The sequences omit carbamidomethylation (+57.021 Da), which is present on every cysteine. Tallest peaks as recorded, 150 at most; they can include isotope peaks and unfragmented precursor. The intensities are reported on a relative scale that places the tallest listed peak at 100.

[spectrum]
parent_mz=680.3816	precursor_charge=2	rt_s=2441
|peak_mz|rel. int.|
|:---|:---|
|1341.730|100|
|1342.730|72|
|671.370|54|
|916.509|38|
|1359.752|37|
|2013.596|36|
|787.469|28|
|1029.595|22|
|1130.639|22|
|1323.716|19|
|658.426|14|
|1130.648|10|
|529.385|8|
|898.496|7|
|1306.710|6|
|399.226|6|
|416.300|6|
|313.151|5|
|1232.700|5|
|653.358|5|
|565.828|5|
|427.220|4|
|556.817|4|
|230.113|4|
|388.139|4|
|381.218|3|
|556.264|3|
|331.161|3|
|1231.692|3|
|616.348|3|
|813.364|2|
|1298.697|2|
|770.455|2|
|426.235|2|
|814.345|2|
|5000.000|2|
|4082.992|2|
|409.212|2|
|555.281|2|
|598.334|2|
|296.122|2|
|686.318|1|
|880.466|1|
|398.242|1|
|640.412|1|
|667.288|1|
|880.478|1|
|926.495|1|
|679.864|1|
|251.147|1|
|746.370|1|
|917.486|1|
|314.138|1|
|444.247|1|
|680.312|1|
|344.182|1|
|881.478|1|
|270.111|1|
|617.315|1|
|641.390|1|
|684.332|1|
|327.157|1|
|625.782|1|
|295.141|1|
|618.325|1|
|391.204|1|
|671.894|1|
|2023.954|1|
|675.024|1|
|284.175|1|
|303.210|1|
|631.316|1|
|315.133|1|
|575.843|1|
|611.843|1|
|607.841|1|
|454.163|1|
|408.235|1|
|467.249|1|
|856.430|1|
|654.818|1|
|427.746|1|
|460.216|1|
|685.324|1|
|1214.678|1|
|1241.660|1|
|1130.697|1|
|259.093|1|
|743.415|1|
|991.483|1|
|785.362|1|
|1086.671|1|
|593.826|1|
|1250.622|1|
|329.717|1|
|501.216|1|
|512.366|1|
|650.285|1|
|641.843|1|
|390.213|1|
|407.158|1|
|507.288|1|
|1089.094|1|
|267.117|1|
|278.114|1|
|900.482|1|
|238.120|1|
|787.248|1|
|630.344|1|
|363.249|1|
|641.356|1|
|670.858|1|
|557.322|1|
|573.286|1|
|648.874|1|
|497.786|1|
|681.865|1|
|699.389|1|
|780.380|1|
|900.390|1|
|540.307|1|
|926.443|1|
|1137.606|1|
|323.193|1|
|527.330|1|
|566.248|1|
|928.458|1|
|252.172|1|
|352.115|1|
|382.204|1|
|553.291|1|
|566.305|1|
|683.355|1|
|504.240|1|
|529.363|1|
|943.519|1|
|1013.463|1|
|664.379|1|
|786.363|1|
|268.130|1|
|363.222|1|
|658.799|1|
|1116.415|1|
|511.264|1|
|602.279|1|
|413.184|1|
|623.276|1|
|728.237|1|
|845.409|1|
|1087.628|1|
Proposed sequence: QTTIEEELLKR
Probability correct: 0.99
Calculated mass: 1358.7405 Da
Share of listed intensity explained: 46%
Bonds covered: 9 of 10
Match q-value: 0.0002
Residues the ladder does not order: K10-R11
Labelled peaks: 230.11: b2 | 259.09: EE internal | 303.21: y2 | 313.15: b3-H2O | 314.14: b3-NH3 | 329.72: y5 2+ | 331.16: b3 | 344.18: TIE internal | 416.30: y3 | 426.24: b4-H2O | 427.22: b4-NH3 | 444.25: b4 | 501.22: IEEE internal | 529.39: y4 | 555.28: b5-H2O | 556.26: b5-NH3 | 556.82: y9-H2O 2+ | 557.32: y9-H2O 2+ iso1 | 565.83: y9 2+ | 573.29: b5 | 607.84: y10-NH3 2+ | 616.35: y10 2+ | 640.41: y5-H2O | 641.39: y5-NH3 | 658.43: y5 | 671.37: p-H2O 2+ | 787.47: y6 | 813.36: b7-H2O | 814.35: b7-NH3 | 898.50: y7-H2O | 916.51: y7 | 926.44: b8-H2O | 1029.60: y8 | 1130.64: y9 | 1214.68: y10-NH3 | 1231.69: y10 | 1359.75: p

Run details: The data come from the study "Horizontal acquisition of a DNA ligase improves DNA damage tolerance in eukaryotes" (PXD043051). The sample material stems from Adineta vaga. Recorded for this sample: material: whole animal soluble protein extract. The protein sample was treated with trypsin for digestion. The mass spectrometer used for acquisition was timsTOF Pro.